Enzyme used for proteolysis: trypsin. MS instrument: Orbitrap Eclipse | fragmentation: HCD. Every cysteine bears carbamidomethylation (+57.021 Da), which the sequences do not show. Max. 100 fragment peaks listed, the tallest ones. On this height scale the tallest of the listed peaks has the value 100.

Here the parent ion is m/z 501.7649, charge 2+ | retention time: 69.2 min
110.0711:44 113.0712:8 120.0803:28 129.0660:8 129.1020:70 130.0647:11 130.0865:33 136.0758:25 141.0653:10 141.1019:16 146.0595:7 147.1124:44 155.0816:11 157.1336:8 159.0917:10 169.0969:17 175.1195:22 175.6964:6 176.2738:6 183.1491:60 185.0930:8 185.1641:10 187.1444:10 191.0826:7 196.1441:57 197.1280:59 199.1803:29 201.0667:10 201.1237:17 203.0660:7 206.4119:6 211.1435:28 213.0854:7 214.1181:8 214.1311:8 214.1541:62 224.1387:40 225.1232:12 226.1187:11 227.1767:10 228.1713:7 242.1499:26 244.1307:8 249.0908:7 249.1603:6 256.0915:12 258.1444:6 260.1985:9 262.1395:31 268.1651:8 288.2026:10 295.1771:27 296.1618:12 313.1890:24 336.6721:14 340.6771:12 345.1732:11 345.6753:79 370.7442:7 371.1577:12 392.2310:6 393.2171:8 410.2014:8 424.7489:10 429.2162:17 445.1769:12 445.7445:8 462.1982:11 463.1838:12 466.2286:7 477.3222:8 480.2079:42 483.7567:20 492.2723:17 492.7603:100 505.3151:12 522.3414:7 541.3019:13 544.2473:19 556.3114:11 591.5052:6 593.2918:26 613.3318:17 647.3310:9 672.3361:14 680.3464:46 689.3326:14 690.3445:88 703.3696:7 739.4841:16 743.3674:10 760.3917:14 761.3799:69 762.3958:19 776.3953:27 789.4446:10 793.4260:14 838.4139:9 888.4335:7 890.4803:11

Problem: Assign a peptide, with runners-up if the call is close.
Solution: QLAPIW(diox)DK 90%

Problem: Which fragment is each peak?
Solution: y1 147.11; y2 262.14; y3 480.21; y4 593.29; y5 690.34; y5^2 345.68; y6 761.38; b2 242.15; b3 313.19; y1-H2O 129.10; y1-NH3 130.09; y2-H2O 244.13; y3-H2O 462.20; y3-NH3 463.18; y5-H2O 672.34; y5-H2O^2 336.67; y6-H2O 743.37; b2-H2O 224.14; b2-NH3 225.12; b3-H2O 295.18; b3-NH3 296.16; b4-H2O 392.23; b4-NH3 393.22; b5-H2O 505.32; b7-H2O 838.41; a2 214.15; p-H2O^2 492.76; int(AP-CO) 141.10; int(AP) 169.10; int(PI-CO) 183.15; int(PI) 211.14; W immonium 159.09

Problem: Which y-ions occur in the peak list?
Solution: y1, y2, y3, y4, y5 and y6.

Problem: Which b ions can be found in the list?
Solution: b2 and b3.

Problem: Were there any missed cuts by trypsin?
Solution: No missed cleavages.

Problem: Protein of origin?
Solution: Protein disulfide-isomerase (P4HB, Q8R4U2), residues 404 to 411; the same sequence is also encoded elsewhere (other genes: 4).